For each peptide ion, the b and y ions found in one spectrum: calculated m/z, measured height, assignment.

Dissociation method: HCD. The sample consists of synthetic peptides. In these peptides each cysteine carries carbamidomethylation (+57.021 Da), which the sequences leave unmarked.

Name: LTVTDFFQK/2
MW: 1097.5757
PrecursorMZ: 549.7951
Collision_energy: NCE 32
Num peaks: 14
147.1128 7 y1
215.1390 48 b2
275.1714 20 y2
314.2074 1 b3
393.1951 1 y6²⁺
415.2551 1 b4
422.2398 24 y3
442.7292 1 y7²⁺
530.2820 1 b5
569.3082 32 y4
684.3351 31 y5
785.3828 100 y6
884.4512 94 y7
985.4989 42 y8

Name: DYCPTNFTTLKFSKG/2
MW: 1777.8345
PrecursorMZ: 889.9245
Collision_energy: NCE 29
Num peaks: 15
204.1343 23 y2
279.0975 39 b2
291.1663 30 y3
438.2347 24 y4
439.1282 61 b3
566.3297 29 y5
670.8641 73 y12²⁺
679.4138 15 y6
750.8794 71 y13²⁺
780.4614 13 y7
832.4111 13 y14²⁺
881.5091 21 y8
1028.5775 16 y9
1142.6205 15 y10
1340.7208 100 y12

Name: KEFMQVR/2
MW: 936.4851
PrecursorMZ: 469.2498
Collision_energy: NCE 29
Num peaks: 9
175.1190 17 y1
258.1448 5 b2
274.1874 5 y2
402.2459 9 y3
405.2133 3 b3
533.2864 23 y4
680.3549 100 y5
763.3807 1 b6
809.3975 99 y6

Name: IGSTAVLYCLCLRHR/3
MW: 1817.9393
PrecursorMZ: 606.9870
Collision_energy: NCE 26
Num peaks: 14
171.1128 17 b2
175.1190 7 y1
258.1448 7 b3
430.2296 3 b5
507.7578 3 y7²⁺
529.2980 4 b6
589.2895 22 y8²⁺
645.8315 35 y9²⁺
695.3657 46 y10²⁺
730.8843 37 y11²⁺
781.4081 20 y12²⁺
822.9211 4 b14²⁺
824.9241 52 y13²⁺
853.4349 100 y14²⁺

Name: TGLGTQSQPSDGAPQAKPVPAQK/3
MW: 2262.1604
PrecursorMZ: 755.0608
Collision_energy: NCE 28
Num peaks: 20
147.1128 6 y1
159.0764 7 b2
329.1819 7 b4
430.2296 8 b5
443.2613 21 y4
532.3166 23 y10²⁺
558.2882 5 b6
596.3458 9 y12²⁺
639.3824 17 y6
645.3203 4 b7
653.8593 6 y13²⁺
745.9017 100 y15²⁺
773.3788 6 b8
809.9310 4 y16²⁺
853.4470 27 y17²⁺
917.4763 12 y18²⁺
968.0002 8 y19²⁺
996.5109 20 y20²⁺
1063.6259 12 y10
1490.7961 5 y15

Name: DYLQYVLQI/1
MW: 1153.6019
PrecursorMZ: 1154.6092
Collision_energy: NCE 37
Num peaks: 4
279.0975 100 b2
392.1816 43 b3
520.2402 18 b4
683.3035 16 b5